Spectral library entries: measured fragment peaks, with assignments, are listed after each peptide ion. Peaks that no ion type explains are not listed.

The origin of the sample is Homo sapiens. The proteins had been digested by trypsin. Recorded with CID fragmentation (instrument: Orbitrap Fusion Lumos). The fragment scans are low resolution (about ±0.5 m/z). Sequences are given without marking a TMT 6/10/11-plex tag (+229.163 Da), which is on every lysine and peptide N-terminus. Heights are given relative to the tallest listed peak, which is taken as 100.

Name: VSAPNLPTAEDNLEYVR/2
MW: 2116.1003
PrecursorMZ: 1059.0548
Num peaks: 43
301.02 5 a1
329.15 15 b1
398.18 4 b2-H2O
416.08 27 b2
437.05 10 y3
459.20 18 a3
469.09 6 b3-H2O
487.18 46 b3
488.24 3 b3 13C
670.21 4 a5
698.27 38 b5
776.27 15 y6-NH3
777.14 5 y6-NH3 13C
783.34 22 a6
793.27 66 y6
811.37 67 b6
812.51 15 b6 13C
815.89 7 y14 2+
908.24 17 y7
909.34 10 y7 13C
1009.49 7 b8
1037.35 16 y8
1038.48 3 y8 13C
1050.19 16 p-H2O 2+
1209.42 12 y10
1210.43 7 y10 13C
1288.40 4 y11-H2O
1306.47 93 y11
1307.45 31 y11 13C
1324.43 41 b11
1325.47 15 b11 13C
1419.57 11 y12
1438.61 4 b12
1630.73 100 y14
1631.72 46 y14 13C
1680.76 13 b14
1681.59 5 b14 13C
1701.62 10 y15
1702.61 8 y15 13C
1771.75 3 y16-NH3
1772.92 3 y16-NH3 13C
1788.73 35 y16
1789.71 30 y16 13C
P(correct): 99%

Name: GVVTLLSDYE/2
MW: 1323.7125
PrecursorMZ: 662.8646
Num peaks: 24
311.12 23 y2
408.06 5 y3-H2O
425.99 9 y3
485.18 13 b3
486.23 3 b3 13C
495.02 17 y4-H2O
513.02 49 y4
514.04 8 y4 13C
586.16 13 b4
587.26 5 b4 13C
608.03 6 y5-H2O
626.12 21 y5
653.95 42 p-H2O 2+
699.39 41 b5
700.41 8 b5 13C
739.26 9 y6
812.42 100 b6
813.39 30 b6 13C
840.28 7 y7
899.42 31 b7
900.49 9 b7 13C
1014.48 91 b8
1015.56 22 b8 13C
1177.55 9 b9
P(correct): 99%

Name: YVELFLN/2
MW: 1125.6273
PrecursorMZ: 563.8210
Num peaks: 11
246.24 20 y2
376.09 4 y3-NH3
492.22 4 b2
506.20 5 y4
554.83 21 p-H2O 2+
621.20 5 b3
734.32 30 y6 or b4
881.36 100 b5
882.41 25 b5 13C
994.45 71 b6
995.45 26 b6 13C
P(correct): 98%

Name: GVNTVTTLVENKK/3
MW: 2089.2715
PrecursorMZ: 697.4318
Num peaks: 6
376.14 54 y1
424.34 70 y3 2+
691.53 100 p-H2O 3+
853.12 54 y11 2+
858.03 68 b12 2+
958.56 52 y4-H2O
P(correct): 98%